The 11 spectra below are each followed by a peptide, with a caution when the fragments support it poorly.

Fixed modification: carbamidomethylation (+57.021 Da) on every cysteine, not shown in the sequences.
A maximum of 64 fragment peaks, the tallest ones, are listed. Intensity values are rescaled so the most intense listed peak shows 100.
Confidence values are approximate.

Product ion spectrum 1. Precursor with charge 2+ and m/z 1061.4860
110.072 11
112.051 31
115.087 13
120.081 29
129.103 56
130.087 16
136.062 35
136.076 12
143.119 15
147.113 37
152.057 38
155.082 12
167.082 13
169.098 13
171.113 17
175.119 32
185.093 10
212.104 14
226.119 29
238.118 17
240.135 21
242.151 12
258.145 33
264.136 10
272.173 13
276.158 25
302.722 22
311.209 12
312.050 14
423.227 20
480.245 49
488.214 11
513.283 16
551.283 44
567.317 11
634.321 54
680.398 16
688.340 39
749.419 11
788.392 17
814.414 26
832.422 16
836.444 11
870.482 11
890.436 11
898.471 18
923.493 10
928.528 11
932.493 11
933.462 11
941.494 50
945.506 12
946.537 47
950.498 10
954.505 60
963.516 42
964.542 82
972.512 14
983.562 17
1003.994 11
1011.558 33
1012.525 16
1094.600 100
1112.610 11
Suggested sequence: TGSTAGGRPIIT[Phospho]PTT[Phospho]AGFEK
Conf.: 0.75
Other candidates: TGSTAGGRPIIT[Phospho]PT[Phospho]TAGFEK (confidence 0.20)
Localization is not certain.
From protein: Zinc transporter (NCU07262, Q7S953)
Position in protein: 160-179
Species: Neurospora crassa
Explained peaks (top candidate): 120.081 -> imm F; 129.103 -> y1-H2O; 130.087 -> y1-NH3; 147.113 -> y1; 258.145 -> y2-H2O; 276.158 -> y2; 423.227 -> y3; 480.245 -> y4; 551.283 -> y5; 634.321 -> y6-H3PO4; 688.340 -> b8; 832.422 -> y8-H3PO4; 870.482 -> a10; 898.471 -> b10; 933.462 -> y18-H3PO4^2; 983.562 -> a11; 1011.558 -> b11; 1094.600 -> b12-H3PO4

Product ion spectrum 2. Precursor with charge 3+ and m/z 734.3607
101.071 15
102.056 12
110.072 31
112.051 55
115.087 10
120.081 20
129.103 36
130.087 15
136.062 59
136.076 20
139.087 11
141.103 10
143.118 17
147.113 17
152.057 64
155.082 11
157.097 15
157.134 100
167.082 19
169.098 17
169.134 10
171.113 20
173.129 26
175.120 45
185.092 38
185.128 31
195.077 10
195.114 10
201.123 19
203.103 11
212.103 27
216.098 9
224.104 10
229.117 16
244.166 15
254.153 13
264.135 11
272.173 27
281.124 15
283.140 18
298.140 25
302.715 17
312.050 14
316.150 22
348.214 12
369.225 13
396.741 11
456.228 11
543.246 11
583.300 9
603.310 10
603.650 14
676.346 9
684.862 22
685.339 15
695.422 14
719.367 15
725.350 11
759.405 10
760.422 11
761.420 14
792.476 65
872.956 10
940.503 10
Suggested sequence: AISSPNAQSPFQT[Phospho]PPPTRPK
Conf.: 0.50
Other candidates: AISSPNAQS[Phospho]PFQTPPPTRPK (confidence 0.35); another sequence or form (confidence 0.15)
Localization is not certain.
From protein: non-specific serine/threonine protein kinase (stk-38, Q7SBC1)
Position in protein: 544-563
Species: Neurospora crassa
Explained peaks (top candidate): 101.071 -> imm Q; 120.081 -> imm F; 129.103 -> y1-H2O; 130.087 -> y1-NH3; 147.113 -> y1; 157.134 -> a2; 185.128 -> b2; 244.166 -> y2; 254.153 -> b3-H2O; 283.140 -> int PNA; 348.214 -> y6^2; 396.741 -> y7^2; 695.422 -> y6; 792.476 -> y7; 872.956 -> y16-H3PO4^2

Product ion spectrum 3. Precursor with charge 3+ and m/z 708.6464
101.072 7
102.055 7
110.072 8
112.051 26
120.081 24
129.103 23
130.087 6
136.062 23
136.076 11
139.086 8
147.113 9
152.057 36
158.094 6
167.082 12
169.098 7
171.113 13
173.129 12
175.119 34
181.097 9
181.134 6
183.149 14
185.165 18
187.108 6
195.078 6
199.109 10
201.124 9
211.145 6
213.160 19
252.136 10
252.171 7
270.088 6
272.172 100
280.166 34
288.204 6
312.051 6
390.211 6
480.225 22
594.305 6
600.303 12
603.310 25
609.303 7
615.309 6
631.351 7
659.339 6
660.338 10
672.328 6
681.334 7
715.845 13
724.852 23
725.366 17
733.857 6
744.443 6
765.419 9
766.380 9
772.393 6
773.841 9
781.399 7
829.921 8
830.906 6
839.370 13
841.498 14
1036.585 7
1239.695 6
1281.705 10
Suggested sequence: ISS[Phospho]PLSSS[Phospho]PIRPFDSMSR
Conf.: 0.70
Other candidates: ISS[Phospho]PLSS[Phospho]SPIRPFDSMSR (confidence 0.25)
Localization is not certain.
From protein: Uncharacterized protein (NCU04300, Q7S7N8)
Position in protein: 83-100
Species: Neurospora crassa
Explained peaks (top candidate): 120.081 -> imm F; 158.094 -> y1-NH3; 173.129 -> a2; 175.119 -> y1; 201.124 -> b2; 480.225 -> y4; 603.310 -> y10^2; 681.334 -> y12-H3PO4^2; 724.852 -> y13-H3PO4^2; 773.841 -> y13^2; 781.399 -> y14-H3PO4^2; 829.921 -> y15-H3PO4^2; 839.370 -> y7

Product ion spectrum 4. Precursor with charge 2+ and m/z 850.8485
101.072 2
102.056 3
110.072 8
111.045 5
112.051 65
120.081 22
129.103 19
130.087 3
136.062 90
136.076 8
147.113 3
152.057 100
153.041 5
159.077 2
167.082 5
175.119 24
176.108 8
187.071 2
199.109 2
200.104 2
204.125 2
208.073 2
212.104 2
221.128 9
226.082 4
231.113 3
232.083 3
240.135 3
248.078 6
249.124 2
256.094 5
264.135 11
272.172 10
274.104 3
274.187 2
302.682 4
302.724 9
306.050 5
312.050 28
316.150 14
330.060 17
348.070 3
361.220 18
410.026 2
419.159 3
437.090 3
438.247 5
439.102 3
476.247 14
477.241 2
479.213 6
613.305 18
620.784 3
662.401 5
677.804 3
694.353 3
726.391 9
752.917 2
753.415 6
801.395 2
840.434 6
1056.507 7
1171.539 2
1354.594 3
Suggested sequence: FTNS[Phospho]DSENLHDSVR
Conf.: 0.99
Other candidates: nothing close
Matched intensity: 24%
From protein: Myosin type-2 heavy chain 2 (myo2, Q7SF97)
Position in protein: 1690-1703
Species: Neurospora crassa
Residues whose order the peaks leave open: F1-T2, N3-S4, S6-E7
Explained peaks: 102.056 -> imm E; 110.072 -> imm H; 120.081 -> imm F; 175.119 -> y1; 221.128 -> a2; 231.113 -> b2-H2O; 249.124 -> b2; 274.187 -> y2; 361.220 -> y3; 476.247 -> y4; 613.305 -> y5; 620.784 -> y11-H3PO4^2; 677.804 -> y12-H3PO4^2; 726.391 -> y6; 840.434 -> y7; 1056.507 -> y9; 1171.539 -> y10; 1354.594 -> y12-H3PO4

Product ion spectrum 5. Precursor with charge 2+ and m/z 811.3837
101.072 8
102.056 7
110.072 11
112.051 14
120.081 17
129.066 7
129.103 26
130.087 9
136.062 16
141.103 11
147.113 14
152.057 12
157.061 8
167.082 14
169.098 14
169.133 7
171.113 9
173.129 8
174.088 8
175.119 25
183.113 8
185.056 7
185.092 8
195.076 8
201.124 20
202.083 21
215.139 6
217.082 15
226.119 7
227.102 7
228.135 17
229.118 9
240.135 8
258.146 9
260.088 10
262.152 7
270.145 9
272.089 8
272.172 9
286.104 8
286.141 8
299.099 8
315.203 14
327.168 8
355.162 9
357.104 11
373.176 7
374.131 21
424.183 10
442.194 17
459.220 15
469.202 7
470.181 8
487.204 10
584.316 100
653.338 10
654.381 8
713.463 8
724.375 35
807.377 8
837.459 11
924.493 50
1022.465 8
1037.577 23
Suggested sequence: NSDGLISIAS[Phospho]PPQSR
Conf.: 0.99
Other candidates: nothing close
Matched intensity: 52%
From protein: Kinesin-like protein KIP2 (NCU02626, Q7SDI4)
Position in protein: 158-172
Species: Neurospora crassa
Residues whose order the peaks leave open: N1-S2, S7-S10, P11-Q13
Explained peaks: 101.072 -> imm Q; 171.113 -> int GL; 173.129 -> int IS-CO; 174.088 -> a2; 175.119 -> y1; 183.113 -> int IS-H2O; 185.056 -> b2-NH3; 201.124 -> int IS; 202.083 -> b2; 226.119 -> int PQ; 260.088 -> int SDG; 262.152 -> y2; 286.141 -> int DGL; 299.099 -> b3-H2O; 357.104 -> b4-NH3; 374.131 -> b4; 459.220 -> y8-H2O^2; 469.202 -> b5-H2O; 584.316 -> y5; 653.338 -> y12^2; 724.375 -> y7-H3PO4; 837.459 -> y8-H3PO4; 924.493 -> y9-H3PO4; 1022.465 -> y9; 1037.577 -> y10-H3PO4

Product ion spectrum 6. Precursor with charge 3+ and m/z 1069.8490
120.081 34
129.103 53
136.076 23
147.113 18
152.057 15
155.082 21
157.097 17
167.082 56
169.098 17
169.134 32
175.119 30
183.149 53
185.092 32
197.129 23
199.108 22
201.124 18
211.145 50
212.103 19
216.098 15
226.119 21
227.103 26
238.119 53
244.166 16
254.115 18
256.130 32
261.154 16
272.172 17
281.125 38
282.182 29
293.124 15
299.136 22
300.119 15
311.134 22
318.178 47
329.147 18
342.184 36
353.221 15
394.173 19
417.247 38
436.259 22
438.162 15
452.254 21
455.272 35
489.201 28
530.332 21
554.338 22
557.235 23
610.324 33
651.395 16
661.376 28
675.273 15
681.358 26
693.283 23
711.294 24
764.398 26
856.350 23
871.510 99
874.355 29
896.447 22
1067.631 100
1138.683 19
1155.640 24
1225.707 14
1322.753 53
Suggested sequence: ESTSS[Phospho]PSAYPGSSPLAATNPSAPVPIMLVGNK
Conf.: 0.40
Other candidates: ESTSSPS[Phospho]AYPGSSPLAATNPSAPVPIMLVGNK (confidence 0.15); ESTSSPSAYPGSS[Phospho]PLAATNPSAPVPIMLVGNK (confidence 0.10); ESTS[Phospho]SPSAYPGSSPLAATNPSAPVPIMLVGNK (confidence 0.10); another sequence or form (confidence 0.25)
Localization is not certain.
Explained peaks (top candidate): 129.103 -> y1-H2O; 136.076 -> imm Y; 147.113 -> y1; 238.119 -> int PSA-H2O; 256.130 -> int PSA; 261.154 -> y2; 281.125 -> int NPS-H2O; 282.182 -> int PLA; 299.136 -> int NPS; 300.119 -> b3-H2O; 318.178 -> y3; 329.147 -> int PGSS; 342.184 -> int PIM; 353.221 -> int PLAA; 417.247 -> y4; 436.259 -> y8^2; 452.254 -> int PSAPV; 455.272 -> int PIML; 530.332 -> y5; 554.338 -> int PIMLV; 651.395 -> int PVPIML; 661.376 -> y6; 871.510 -> y8; 1067.631 -> y10; 1225.707 -> y12; 1322.753 -> y13

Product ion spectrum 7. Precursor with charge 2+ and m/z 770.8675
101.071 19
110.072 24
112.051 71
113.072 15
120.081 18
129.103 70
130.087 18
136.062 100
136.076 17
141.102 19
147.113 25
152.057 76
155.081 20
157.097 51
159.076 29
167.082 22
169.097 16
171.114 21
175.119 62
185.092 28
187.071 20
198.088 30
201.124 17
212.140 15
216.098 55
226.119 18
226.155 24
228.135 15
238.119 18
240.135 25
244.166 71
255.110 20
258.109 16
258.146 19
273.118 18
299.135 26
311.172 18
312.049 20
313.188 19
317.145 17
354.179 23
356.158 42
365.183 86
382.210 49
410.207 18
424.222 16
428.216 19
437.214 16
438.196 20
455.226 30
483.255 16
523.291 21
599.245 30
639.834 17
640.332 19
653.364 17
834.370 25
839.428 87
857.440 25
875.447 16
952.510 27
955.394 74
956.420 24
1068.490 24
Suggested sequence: VGTNTIGEAVTSS[Phospho]PK
Conf.: 0.90
Other candidates: nothing close
Matched intensity: 28%
From protein: SET-3 (set-3, Q7SDP1)
Position in protein: 391-405
Species: Neurospora crassa
Residues whose order the peaks leave open: V1-G2, N4-T5, I6-V10, T11-S13
Explained peaks: 129.103 -> a2; 130.087 -> y1-NH3; 147.113 -> y1; 157.097 -> b2; 226.155 -> y2-H2O; 240.135 -> b3-H2O; 244.166 -> y2; 255.110 -> int GTN-H2O; 258.109 -> int GEA; 258.146 -> b3; 273.118 -> int GTN; 299.135 -> int TNT-H2O; 313.188 -> y3-H3PO4; 317.145 -> int TNT; 354.179 -> b4-H2O; 455.226 -> b5-H2O; 599.245 -> y5; 857.440 -> y9-H3PO4; 1068.490 -> y10

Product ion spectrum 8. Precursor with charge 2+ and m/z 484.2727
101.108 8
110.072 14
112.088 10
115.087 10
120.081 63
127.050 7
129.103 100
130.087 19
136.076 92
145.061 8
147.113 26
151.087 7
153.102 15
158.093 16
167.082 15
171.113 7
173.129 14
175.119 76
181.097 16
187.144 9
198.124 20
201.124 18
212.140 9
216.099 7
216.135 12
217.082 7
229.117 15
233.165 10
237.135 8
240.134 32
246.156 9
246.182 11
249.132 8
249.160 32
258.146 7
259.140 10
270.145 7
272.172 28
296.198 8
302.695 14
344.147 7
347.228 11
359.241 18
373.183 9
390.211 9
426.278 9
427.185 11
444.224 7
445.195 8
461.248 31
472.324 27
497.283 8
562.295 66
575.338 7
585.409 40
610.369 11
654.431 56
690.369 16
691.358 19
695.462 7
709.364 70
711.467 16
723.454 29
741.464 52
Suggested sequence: KSS[Phospho]LLLAR
Conf.: 0.98
Other candidates: nothing close
Matched intensity: 25%
From protein: LPXTG-motif cell wall anchor domain-containing protein (NCU06253, Q7SB60)
Position in protein: 902-909
Species: Neurospora crassa
Residues whose order the peaks leave open: K1-S2
Explained peaks: 101.108 -> a1; 112.088 -> imm R-NH3; 158.093 -> y1-NH3; 175.119 -> y1; 198.124 -> b2-H2O; 216.135 -> b2; 246.156 -> y2; 359.241 -> y3; 472.324 -> y4; 585.409 -> y5; 654.431 -> y6-H3PO4; 741.464 -> y7-H3PO4

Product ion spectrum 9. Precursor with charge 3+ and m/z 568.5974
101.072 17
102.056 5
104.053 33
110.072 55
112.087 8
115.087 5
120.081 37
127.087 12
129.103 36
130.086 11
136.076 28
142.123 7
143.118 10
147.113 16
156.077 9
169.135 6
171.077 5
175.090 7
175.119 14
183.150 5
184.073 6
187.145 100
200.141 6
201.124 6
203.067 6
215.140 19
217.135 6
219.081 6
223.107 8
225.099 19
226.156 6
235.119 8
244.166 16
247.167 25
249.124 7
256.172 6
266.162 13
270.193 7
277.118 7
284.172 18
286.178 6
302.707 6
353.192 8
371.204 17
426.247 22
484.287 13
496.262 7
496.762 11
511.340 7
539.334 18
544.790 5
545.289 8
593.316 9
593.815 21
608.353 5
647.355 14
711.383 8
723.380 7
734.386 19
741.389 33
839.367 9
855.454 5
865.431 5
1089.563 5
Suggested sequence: RISS[Phospho]ISDMSYLSHK
Conf.: 0.50
Other candidates: RIS[Phospho]SISDMSYLSHK (confidence 0.40); RISSIS[Phospho]DMSYLSHK (confidence 0.10)
Localization is not certain.
From protein: Acetyl-CoA carboxylase (NCU08535, Q7SBL5)
Position in protein: 1161-1174
Species: Neurospora crassa
Explained peaks (top candidate): 104.053 -> imm M; 110.072 -> imm H; 112.087 -> imm R-NH3; 127.087 -> b2-NH3^2; 129.103 -> y1-H2O; 130.086 -> y1-NH3; 136.076 -> imm Y; 147.113 -> y1; 266.162 -> y2-H2O; 270.193 -> b2; 284.172 -> y2; 353.192 -> y3-H2O; 371.204 -> y3; 426.247 -> b4-H3PO4; 484.287 -> y4; 539.334 -> b5-H3PO4; 647.355 -> y5; 734.386 -> y6; 741.389 -> b7-H3PO4; 839.367 -> b7; 865.431 -> y7

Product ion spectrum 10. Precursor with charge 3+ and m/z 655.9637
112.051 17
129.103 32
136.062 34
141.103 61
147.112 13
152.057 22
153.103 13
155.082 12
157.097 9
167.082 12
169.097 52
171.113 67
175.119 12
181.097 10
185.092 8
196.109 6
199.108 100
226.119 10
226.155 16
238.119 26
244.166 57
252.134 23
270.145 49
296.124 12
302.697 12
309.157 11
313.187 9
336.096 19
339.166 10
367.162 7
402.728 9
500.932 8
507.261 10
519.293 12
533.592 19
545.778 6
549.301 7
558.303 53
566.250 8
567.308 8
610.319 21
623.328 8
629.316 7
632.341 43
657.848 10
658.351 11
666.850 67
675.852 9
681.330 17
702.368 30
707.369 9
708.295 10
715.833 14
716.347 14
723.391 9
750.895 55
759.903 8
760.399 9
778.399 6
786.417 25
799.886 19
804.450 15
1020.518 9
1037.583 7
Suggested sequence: TPAPAS[Phospho]PEASRIPAES[Phospho]PK
Conf.: 0.99
Other candidates: nothing close
Matched intensity: 43%
From protein: Mucin-7 (NCU02952, Q7SHF2)
Position in protein: 97-114
Species: Neurospora crassa
Residues whose order the peaks leave open: T1-P2, P4-S6, P7-I12, P13-S16
Explained peaks: 129.103 -> y1-H2O; 147.112 -> y1; 157.097 -> y3-H3PO4^2; 171.113 -> a2; 181.097 -> b2-H2O; 199.108 -> b2; 226.155 -> y2-H2O; 244.166 -> y2; 252.134 -> b3-H2O; 270.145 -> b3; 313.187 -> y3-H3PO4; 336.096 -> int PAS[Phospho]; 507.261 -> b6-H3PO4; 519.293 -> y10-H3PO4^2; 566.250 -> y15^3; 610.319 -> y6-H3PO4; 632.341 -> y12-H3PO4^2; 681.330 -> y12^2; 708.295 -> y6; 715.833 -> y13-H3PO4^2; 799.886 -> y15-H3PO4^2; 1037.583 -> y10-H3PO4

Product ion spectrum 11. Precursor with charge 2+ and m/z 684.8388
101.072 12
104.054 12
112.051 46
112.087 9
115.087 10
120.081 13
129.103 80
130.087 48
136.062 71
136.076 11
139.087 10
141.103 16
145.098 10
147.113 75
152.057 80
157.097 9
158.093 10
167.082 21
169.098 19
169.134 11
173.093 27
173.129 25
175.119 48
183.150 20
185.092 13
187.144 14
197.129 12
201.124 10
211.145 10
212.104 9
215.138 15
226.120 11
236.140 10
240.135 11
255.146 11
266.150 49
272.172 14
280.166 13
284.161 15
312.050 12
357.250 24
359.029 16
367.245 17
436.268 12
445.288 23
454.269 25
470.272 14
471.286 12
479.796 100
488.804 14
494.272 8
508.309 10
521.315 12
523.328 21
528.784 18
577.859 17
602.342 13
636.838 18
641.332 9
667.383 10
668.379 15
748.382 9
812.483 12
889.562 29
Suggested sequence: LTS[Phospho]PIRPS[Phospho]PIK
Conf.: 0.90
Other candidates: LT[Phospho]SPIRPS[Phospho]PIK (confidence 0.05)
Localization is not certain.
Matched intensity: 30%
From protein: Borealin N-terminal domain-containing protein (NCU02983, Q1K945)
Position in protein: 154-164
Species: Neurospora crassa
Residues whose order the peaks leave open: L1-T2, P4-R6, P7-S8, P9-I10
Explained peaks (top candidate): 112.087 -> imm R-NH3; 129.103 -> y1-H2O; 130.087 -> y1-NH3; 147.113 -> y1; 187.144 -> a2; 197.129 -> b2-H2O; 215.138 -> b2; 284.161 -> b3-H3PO4; 357.250 -> y3; 367.245 -> int PIR; 445.288 -> y8-H3PO4^2; 494.272 -> y8^2; 523.328 -> y5-H3PO4; 528.784 -> y9-H3PO4^2; 748.382 -> b6; 889.562 -> y8-H3PO4

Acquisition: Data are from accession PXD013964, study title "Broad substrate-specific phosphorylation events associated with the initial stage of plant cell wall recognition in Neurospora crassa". Source organism: Neurospora crassa. The proteins underwent trypsin digestion. Instrument | Q Exactive.